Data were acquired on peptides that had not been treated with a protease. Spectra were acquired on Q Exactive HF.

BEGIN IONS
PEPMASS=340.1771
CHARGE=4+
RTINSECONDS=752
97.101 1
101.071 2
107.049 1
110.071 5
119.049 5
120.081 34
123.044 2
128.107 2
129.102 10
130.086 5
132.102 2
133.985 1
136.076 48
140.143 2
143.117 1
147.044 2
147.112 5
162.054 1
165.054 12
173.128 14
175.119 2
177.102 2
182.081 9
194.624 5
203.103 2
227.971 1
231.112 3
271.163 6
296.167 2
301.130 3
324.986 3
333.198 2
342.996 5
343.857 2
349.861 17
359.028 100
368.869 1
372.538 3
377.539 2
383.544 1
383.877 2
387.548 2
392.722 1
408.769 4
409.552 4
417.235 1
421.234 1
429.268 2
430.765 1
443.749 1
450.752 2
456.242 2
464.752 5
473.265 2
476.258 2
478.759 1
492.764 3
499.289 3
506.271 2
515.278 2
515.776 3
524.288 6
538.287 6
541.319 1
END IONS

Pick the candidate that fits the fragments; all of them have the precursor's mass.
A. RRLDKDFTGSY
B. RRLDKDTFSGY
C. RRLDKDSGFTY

C. Matched ions (b and y): 4 for A, 4 for B and 6 for C.

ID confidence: firm, 99%
Fragment annotation: 182.081 is y1+ | 541.319 is b4+ | 271.163 is b4++ | 392.722 is b6++ | 464.752 is b8++ | 538.287 is b9++ | 524.288 is b4-NH3+ | 456.242 is b8-NH3++ | 120.081 is immonium F | 136.076 is immonium Y